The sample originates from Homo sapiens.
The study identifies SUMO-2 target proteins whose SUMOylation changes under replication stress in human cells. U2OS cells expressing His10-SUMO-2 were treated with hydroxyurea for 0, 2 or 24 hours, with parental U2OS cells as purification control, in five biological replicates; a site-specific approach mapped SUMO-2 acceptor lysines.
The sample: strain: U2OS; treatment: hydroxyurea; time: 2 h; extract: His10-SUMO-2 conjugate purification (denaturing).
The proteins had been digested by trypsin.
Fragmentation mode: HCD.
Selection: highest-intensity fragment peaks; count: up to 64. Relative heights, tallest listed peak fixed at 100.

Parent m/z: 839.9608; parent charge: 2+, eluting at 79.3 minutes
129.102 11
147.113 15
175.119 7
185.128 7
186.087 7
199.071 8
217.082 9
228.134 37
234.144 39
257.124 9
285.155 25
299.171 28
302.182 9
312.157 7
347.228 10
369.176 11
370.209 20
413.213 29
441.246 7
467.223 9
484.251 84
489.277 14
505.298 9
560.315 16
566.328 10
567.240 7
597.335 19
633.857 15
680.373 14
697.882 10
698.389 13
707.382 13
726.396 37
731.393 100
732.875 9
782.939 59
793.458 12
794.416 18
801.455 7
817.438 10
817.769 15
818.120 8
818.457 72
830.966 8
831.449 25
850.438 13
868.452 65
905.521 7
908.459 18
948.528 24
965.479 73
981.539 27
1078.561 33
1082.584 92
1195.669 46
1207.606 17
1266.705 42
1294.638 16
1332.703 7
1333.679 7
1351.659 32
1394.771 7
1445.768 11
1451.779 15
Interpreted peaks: 147.113 (y1 +K) | 234.144 (y2 +S) | 347.228 (y3 +I) | 505.298 (y5 +SA) | 731.393 (y7 +PE) | 868.452 (y8 +H) | 981.539 (y9 +L) | 1082.584 (y10 +T) | 1195.669 (y11 +I) | 1266.705 (y12 +A) | 633.857 (y12++) | 1394.771 (y13 +Q) | 697.882 (y13++) | 1451.779 (y14 +G) | 726.396 (y14++) | 782.939 (y15++ +L) | 228.134 (b2 +[Carbamyl]-AL) | 285.155 (b3 +G) | 413.213 (b4 +Q) | 484.251 (b5 +A) | 597.335 (b6 +I) | 698.389 (b7 +T) | 948.528 (b9 +LH) | 1332.703 (b13) | 1445.768 (b14 +I) | 129.102 (y1-H2O) | 850.438 (y8-H2O) | 467.223 (b5-NH3) | 680.373 (b7-H2O) | 793.458 (b8-H2O) | 831.449 (precursor-NH3++) | 185.128 (int AI) | 186.087 (int GQ) | 199.071 (int ES-H2O) | 217.082 (int ES) | 257.124 (int GQA) | 299.171 (int LGQ) | 370.209 (int LGQA)
Plausible peptides:
1. [Carbamyl]-ALGQAITLHPESAISK 99%
Modifications: carbamylation on the N-terminus; Elemental formula: C73H123N21O24; Calculated monoisotopic mass: 1677.9050 Da; Intensity explained: 69%; Bonds covered: 13 of 15; Protein's organism: Homo sapiens; Residues the ladder does not order: P10-E11, S12-A13